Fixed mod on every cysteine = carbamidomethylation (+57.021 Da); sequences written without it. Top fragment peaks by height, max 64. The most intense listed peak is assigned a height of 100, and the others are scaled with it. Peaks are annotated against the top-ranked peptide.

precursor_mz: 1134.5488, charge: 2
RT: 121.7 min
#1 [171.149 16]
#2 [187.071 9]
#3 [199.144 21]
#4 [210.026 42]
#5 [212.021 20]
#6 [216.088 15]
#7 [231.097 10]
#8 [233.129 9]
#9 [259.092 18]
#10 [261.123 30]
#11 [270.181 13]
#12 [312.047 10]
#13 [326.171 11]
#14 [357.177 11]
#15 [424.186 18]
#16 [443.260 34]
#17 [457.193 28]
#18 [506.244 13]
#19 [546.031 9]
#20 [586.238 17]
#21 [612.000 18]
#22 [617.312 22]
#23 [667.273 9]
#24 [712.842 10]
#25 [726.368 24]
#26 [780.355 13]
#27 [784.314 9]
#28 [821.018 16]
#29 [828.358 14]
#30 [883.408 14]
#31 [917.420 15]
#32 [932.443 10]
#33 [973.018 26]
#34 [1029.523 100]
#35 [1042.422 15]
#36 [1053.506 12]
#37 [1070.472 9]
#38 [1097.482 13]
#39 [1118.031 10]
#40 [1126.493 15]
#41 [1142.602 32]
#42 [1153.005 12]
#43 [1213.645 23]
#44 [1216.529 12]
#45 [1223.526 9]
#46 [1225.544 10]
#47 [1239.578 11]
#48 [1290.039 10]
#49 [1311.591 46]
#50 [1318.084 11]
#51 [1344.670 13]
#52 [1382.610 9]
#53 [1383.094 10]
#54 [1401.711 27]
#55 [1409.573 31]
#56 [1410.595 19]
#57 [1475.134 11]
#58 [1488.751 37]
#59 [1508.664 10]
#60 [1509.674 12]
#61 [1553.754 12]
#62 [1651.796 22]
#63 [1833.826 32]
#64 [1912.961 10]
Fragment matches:
357.18,b4
424.19,int(PYY)
443.26,y4
780.36,b7
1029.52,y10
1126.49,b11
1142.60,y11
1213.65,y12
1239.58,b12
1344.67,y13
1401.71,y14
1488.75,y15
1651.80,b16
Proposed peptide: LAGDPYYSGMALPSDISSPAQK
Match confidence: 0.90
Elemental formula: C100H154N24O34S; Explained intensity: 31%; Bonds covered: 9 of 21; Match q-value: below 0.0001; Order not fixed by the main ion series: L1-D4, P5-Y7, P13-I16, P19-K22

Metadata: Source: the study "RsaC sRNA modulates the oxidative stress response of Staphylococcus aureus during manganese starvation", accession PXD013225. Species of origin: Staphylococcus aureus. The proteins underwent trypsin digestion.